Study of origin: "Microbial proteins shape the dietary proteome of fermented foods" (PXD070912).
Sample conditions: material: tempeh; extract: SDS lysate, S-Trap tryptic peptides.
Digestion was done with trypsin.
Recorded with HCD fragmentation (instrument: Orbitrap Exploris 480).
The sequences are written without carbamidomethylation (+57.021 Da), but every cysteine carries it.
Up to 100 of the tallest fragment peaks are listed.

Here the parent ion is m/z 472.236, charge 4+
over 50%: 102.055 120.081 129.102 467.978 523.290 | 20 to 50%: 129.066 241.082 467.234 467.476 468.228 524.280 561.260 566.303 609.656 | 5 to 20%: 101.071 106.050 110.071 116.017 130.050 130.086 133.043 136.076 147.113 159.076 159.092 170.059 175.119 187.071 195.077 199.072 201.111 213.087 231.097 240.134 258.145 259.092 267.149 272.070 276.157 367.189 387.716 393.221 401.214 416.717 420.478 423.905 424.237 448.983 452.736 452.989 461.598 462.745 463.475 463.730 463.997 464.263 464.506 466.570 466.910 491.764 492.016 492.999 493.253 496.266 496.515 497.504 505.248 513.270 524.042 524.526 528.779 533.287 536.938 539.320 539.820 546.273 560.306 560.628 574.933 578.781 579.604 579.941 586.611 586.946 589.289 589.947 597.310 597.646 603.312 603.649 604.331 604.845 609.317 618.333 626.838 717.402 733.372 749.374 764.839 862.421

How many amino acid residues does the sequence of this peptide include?
The peptide has 16 residues.

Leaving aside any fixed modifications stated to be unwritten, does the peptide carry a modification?
The answer is no.

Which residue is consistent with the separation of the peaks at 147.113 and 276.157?
Taking the difference yields 129.044, in agreement with glutamate (E), residue mass 129.043.

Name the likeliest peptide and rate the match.
  KTKGEGEFFEAEKEEK | very high, 99%

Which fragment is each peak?
  129.102 y1-H2O
  102.055 imm(E)
  467.978 precursor-NH3++++
  120.081 imm(F)
  468.228 precursor-NH3++++ iso1
  147.113 y1
  733.372 y6
  130.086 y1-NH3
  367.189 y6++
  578.781 y9++
  586.946 y15+++ iso1
  586.611 y15+++
  258.145 y2-H2O
  267.149 y4++
  276.157 y2
  862.421 y7
  505.248 y8++
  764.839 y13++
  533.287 y4

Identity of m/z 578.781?
You are looking at y9++ at m/z 578.781, which corresponds to the last 9 residues (FFEAEKEEK), charge 2+.

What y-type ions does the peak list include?
y1, y2, y4, y6, y7, y8, y9, y13 and y15.

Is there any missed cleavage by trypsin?
Cleavage did not occur after K1, K3 and K13; the total is 3.